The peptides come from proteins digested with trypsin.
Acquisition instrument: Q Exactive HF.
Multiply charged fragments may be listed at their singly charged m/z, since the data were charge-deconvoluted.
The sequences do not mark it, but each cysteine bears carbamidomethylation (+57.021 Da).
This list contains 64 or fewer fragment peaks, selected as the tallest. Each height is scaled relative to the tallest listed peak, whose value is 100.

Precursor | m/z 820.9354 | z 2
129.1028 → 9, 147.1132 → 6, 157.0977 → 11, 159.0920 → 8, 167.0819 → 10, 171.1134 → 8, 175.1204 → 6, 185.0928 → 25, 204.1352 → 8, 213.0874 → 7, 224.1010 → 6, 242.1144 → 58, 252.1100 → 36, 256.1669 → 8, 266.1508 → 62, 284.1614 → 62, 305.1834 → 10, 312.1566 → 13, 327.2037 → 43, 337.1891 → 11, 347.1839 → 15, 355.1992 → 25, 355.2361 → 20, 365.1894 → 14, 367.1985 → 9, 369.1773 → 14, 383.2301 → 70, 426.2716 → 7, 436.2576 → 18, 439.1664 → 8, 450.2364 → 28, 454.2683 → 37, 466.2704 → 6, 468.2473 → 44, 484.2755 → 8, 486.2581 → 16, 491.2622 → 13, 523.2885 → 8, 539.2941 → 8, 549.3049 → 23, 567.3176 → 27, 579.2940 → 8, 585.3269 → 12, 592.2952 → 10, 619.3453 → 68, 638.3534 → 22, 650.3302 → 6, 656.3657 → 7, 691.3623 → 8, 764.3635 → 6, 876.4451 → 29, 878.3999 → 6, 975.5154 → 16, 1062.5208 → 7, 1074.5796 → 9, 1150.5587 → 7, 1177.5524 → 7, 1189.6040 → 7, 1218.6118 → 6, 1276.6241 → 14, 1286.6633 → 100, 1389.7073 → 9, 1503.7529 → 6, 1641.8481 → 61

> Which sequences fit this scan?
SPGLPDVVGQVTESGAK (90%)

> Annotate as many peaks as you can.
y13 at 1286.6633 | b3 at 242.1144 | int(PDVVG) at 468.2473 | a4 at 327.2037 | y9 at 876.4451 | b4 at 355.1992 | b2 at 185.0928 | y10 at 975.5154 | int(PDV) at 312.1566 | b4-18 at 337.1891 | a2 at 157.0977 | b2-18 at 167.0819 | y6 at 592.2952 | y11 at 1074.5796 | y1-18 at 129.1028 | int(VVG) at 256.1669 | y7 at 691.3623 | y12 at 1189.6040 | y1 at 147.1132 | b3-18 at 224.1010

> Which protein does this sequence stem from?
Gas vesicle protein A (gvpA2, A0ABY3Z9R5), residues 80 to 96.

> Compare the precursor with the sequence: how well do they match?
From the calculated m/z, 820.9281, an error of +8.9 ppm follows.

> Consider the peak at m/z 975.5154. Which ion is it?
The signal at m/z 975.5154 corresponds to y10, namely the last 10 residues (VGQVTESGAK), charge 1+.